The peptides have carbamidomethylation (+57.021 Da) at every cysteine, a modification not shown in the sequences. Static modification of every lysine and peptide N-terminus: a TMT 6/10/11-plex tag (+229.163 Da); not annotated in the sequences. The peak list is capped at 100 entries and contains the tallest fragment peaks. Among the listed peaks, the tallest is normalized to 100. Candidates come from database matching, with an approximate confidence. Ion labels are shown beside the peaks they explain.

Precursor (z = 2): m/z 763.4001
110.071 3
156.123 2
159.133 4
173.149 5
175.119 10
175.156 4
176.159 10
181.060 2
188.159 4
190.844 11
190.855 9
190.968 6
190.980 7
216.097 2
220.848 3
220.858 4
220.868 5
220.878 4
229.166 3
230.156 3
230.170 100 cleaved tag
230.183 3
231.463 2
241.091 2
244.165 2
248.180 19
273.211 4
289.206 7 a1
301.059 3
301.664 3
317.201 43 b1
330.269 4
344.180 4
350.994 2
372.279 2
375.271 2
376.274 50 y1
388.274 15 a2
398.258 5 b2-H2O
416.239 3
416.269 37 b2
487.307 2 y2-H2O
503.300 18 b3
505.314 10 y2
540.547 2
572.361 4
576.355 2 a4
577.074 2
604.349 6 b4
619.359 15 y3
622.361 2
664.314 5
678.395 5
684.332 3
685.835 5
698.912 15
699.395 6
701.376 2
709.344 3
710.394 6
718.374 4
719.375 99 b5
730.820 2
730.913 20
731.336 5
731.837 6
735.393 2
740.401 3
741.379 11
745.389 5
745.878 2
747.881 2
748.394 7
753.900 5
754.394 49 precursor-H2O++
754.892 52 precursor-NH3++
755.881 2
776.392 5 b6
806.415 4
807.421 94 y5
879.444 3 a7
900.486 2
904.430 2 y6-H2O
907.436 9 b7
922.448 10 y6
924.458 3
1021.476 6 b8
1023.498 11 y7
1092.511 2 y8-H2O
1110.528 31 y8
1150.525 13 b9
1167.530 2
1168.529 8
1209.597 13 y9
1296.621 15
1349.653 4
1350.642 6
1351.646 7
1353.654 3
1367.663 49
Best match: SVSTDGMNEK
Probability: 99%
Mods: only the fixed ones
Intensity explained: 64%
Specificity: one end was not made by the enzyme
Residues whose order the peaks leave open: none

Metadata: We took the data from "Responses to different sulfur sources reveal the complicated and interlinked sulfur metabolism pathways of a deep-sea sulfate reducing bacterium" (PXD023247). The biological source of the sample is Oceanidesulfovibrio marinus. Sample details: run type: fraction series; strain: CS1; material: cells. Digestion protease: trypsin. Precursors were fragmented using HCD; instrument: Q Exactive Plus.